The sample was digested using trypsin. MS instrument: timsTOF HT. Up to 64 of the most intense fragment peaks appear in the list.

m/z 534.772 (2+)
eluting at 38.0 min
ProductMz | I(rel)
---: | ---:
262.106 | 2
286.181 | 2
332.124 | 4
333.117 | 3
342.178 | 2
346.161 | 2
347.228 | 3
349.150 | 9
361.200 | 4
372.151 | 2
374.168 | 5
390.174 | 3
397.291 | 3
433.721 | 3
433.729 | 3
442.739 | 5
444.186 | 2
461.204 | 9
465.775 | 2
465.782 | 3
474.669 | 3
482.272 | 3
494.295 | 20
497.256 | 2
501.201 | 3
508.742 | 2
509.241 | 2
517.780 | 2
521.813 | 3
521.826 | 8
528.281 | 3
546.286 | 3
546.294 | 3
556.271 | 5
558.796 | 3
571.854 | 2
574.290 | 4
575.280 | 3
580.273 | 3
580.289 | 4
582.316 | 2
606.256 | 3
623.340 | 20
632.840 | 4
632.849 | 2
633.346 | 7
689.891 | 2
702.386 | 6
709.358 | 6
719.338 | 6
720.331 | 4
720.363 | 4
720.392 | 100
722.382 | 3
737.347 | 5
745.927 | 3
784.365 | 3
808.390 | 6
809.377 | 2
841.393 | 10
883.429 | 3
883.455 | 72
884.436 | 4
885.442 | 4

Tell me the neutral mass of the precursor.
The value is 1067.529 Da, the product of (m/z − 1.00728) and 2.

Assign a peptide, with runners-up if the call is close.
GQYPEFSIK
How sure: near certain, 99%

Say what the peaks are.
ion	m/z
y6	720.392
y7	883.455
y4	494.295
y5	623.340
b3	349.150
internal-PEFS	461.204
y6-18	702.386
internal-PEF	374.168
b3-17	332.124
internal-PEFSI	574.290
y7-17^2	433.721
y3	347.228
y8-18^2	497.256

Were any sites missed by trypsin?
Missed sites: 0.

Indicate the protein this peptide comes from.
Dihydromethanophenazine:CoB--CoM heterodisulfide reductase subunit D (NEF87_004857, A0ABY6HYH4), residues 379 to 387.

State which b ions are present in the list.
b3.

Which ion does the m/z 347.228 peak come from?
For m/z 347.228, the assignment is y3: the last 3 residues (SIK), charge 1+.